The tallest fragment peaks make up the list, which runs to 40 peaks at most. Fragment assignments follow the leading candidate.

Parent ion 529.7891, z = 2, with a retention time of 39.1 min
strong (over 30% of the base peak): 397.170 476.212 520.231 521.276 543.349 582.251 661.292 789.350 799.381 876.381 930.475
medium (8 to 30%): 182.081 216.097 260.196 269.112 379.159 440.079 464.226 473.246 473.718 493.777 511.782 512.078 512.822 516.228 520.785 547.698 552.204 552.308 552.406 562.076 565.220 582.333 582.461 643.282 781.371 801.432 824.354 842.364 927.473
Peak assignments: 260.20 is y2+, 543.35 is y5+, 801.43 is y7+, 930.48 is y8+, 516.23 is b4+, 799.38 is b7+, 927.47 is b8+, 781.37 is b7-H2O+, 520.79 is precursor-H2O++, 521.28 is precursor-NH3++
Best hit: KEEEPSVKL
Estimated confidence: 99%
Mods: none | Theoretical neutral mass: 1057.5655 Da | Precursor mass error: -1.8 ppm | Explained intensity: 28% | Cleavages seen: 5 of 8 | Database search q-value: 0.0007 | Protein: Charged multivesicular body protein 4a (CHMP4A, Q9BY43) | Position in protein: 183-191
Further peaks fit a co-eluting peptide: SQPYGQQSY [z=2] - 182.08 is y1+, 216.10 is b2+, 269.11 is y2+, 397.17 is y3+, 476.21 is b4+, 582.25 is y5+, 661.29 is b6+, 789.35 is b7+, 842.36 is y7+, 876.38 is b8+

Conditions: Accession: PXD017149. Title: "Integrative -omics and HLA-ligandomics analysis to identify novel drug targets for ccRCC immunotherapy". The specimen is from Homo sapiens. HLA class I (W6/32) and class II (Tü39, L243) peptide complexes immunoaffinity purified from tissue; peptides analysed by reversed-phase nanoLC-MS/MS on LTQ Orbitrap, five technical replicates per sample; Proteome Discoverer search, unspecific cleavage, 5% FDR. The sample: material: tumor tissue; clinical group: clear cell renal cell carcinoma; extract: HLA class I peptides (W6/32 immunoprecipitation). The workflow contained no protease digestion step. Instrument: LTQ Orbitrap; fragmentation: CID.